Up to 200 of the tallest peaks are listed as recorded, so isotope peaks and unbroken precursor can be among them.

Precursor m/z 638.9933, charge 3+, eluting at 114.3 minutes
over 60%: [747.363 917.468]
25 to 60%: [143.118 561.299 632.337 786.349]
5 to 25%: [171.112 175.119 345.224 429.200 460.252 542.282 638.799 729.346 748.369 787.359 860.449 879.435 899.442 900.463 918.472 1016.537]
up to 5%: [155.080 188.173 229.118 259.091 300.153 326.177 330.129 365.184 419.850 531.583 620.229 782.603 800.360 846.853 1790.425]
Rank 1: VAEEIEDIVGIDATDAVR
Reliability: very strong, 99%
Chemical formula: C81H135N21O32 | Monoisotopic mass: 1913.9582 Da | Mass error: -0.1 ppm | Intensity explained: 90% | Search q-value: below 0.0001 | Precursor neutral mass: 1913.958 Da | Order not shown by the fragments: V1-A2, E6-D7, A16-V17
Explained peaks: 143.118 a2+, 171.112 b2+, 175.119 y1+, 229.118 internal DI, 259.091 internal EE, 300.153 b3+, 330.129 internal AEE, 345.224 y3+, 365.184 y7-H2O++, 429.200 b4+, 460.252 y4+, 542.282 b5+, 561.299 y5+, 632.337 y6+, 729.346 y7-H2O+, 747.363 y7+, 748.369 y7+ 13C, 786.349 b7+, 787.359 b7+ 13C, 860.449 y8+, 899.442 b8+, 917.468 y9+, 918.472 y9+ 13C, 1016.537 y10+

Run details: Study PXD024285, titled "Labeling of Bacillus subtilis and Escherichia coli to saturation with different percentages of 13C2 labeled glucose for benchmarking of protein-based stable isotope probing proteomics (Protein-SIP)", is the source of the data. Organisms in this study: Escherichia coli and Bacillus subtilis subsp. subtilis 6051-HGW. The protease here was trypsin. Measured on Q Exactive Plus (HCD).